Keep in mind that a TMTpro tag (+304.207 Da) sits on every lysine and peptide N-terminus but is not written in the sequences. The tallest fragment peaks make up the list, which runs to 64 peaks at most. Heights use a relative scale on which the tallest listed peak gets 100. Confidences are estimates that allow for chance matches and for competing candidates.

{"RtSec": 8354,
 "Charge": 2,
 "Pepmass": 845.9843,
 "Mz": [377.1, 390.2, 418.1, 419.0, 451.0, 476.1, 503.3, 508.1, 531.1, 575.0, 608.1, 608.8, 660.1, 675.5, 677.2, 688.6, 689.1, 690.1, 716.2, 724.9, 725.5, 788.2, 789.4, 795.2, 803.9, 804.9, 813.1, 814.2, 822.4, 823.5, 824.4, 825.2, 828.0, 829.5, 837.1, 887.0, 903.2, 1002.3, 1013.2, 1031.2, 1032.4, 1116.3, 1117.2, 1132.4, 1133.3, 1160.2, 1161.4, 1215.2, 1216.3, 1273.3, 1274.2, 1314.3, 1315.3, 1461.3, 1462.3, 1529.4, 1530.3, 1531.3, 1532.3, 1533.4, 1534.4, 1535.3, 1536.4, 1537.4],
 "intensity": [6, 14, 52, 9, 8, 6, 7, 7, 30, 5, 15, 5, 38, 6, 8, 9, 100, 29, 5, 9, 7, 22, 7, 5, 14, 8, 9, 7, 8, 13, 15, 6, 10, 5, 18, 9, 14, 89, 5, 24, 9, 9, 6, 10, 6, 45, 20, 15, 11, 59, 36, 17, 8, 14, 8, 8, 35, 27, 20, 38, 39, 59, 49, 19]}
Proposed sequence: LIEQVDNVVTTR - confident
Mods: only the fixed ones; Molecular formula: C67[13C]7H128N18[15N]2O24; Mass error: -2.7 ppm; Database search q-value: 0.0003; Species: Bacillus phage; Precursor neutral mass: 1689.954 Da
Ion assignments: [(689.1, "y6"), (1002.3, "b6"), (1273.3, "y11"), (418.1, "b1"), (1160.2, "y10"), (660.1, "b3"), (1274.2, "y11 13C"), (531.1, "b2"), (690.1, "y6 13C"), (1031.2, "y9"), (788.2, "b4"), (1161.4, "y10 13C"), (1314.3, "b9"), (1215.2, "b8"), (903.2, "y8"), (390.2, "a1"), (803.9, "y7"), (1216.3, "b8 13C"), (1032.4, "y9 13C"), (419.0, "b1 13C"), (1116.3, "b7"), (804.9, "y7 13C"), (1315.3, "b9 13C"), (503.3, "a2"), (789.4, "b4 13C"), (377.1, "y3"), (1117.2, "b7 13C"), (476.1, "y4"), (575.0, "y5"), (1013.2, "y9-H2O")]

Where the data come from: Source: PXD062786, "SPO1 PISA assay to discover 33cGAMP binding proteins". The biological source of the sample is Bacillus phage SPO1. Conditions of this sample: material: phage-infected cell lysate; extract: soluble protein after heat treatment (PISA); multiplexed conditions: buffer control, 3′3′-cGAMP 200 µM, 3′3′-cGG 200 µM; heat gradient 48–58 °C. Proteins were proteolysed with trypsin. Acquisition details: instrument Orbitrap Eclipse, fragmentation CID. Fragment m/z values are accurate only to about 0.5.